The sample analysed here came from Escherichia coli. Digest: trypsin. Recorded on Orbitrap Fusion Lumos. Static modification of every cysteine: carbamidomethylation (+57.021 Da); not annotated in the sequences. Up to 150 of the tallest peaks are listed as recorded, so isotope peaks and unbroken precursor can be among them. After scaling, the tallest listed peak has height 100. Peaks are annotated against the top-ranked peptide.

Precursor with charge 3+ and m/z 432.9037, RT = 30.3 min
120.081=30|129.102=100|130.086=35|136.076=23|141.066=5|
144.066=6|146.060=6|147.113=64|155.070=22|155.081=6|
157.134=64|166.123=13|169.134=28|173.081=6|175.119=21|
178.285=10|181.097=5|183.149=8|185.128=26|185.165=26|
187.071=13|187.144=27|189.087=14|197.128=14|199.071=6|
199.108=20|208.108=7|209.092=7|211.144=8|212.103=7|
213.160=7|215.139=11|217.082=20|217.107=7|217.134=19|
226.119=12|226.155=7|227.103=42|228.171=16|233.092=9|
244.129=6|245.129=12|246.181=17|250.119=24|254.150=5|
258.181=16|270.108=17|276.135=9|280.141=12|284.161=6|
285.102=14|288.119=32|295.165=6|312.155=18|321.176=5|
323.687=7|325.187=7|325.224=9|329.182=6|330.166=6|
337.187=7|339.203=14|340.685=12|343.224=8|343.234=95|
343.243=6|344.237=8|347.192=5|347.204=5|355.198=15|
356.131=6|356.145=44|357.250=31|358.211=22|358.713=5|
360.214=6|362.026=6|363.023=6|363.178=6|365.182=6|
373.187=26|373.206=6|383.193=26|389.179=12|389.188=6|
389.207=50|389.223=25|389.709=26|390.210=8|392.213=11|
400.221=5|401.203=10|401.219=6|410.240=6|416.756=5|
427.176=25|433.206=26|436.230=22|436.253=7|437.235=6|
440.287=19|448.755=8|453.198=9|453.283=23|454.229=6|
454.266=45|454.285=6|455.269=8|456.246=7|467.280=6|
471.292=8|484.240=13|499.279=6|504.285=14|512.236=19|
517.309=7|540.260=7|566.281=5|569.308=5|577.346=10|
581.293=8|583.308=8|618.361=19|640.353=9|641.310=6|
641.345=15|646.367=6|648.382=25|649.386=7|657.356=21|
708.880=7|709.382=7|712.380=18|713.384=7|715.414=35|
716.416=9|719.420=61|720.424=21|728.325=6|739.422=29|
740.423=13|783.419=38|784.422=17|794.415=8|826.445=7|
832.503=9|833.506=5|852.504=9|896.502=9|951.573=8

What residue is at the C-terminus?
Lysine, symbol K.

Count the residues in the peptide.
Length: 12 residues.

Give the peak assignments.
- y1, 147.113
- y3, 357.250
- y4, 504.285
- y5, 641.345
- y5++, 321.176
- y6, 712.380
- y7, 783.419
- y7++, 392.213
- y8, 896.502
- y8++, 448.755
- y9++, 499.279
- b2, 185.128
- b4, 401.203
- y1-H2O, 129.102
- y1-NH3, 130.086
- y4-CH4SO, 440.287
- y5-CH4SO, 577.346
- y6-CH4SO, 648.382
- y7-CH4SO, 719.420
- y7-CH4SO++, 360.214
- y8-CH4SO, 832.503
- y8-CH4SO++, 416.756
- y9-CH4SO++, 467.280
- y11-H2O++, 583.308
- b4-H2O, 383.193
- a2, 157.134
- a4, 373.206
- y6-CH4SO isotope, 649.386
- y6 isotope, 713.384
- y7-CH4SO isotope, 720.424
- y7 isotope, 784.422
- y8-CH4SO isotope, 833.506

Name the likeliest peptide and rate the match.
LADTIAAHM[+15.9949]PLK
Posterior probability: 99%

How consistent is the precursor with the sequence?
-1.1 ppm, based on a calculated m/z of 432.9042.

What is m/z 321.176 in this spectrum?
The identity of the m/z 321.176 peak is y5++: the last 5 residues (HMPLK), charge 2+.

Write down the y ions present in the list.
y1, y3, y4, y5, y6, y7, y8 and y9.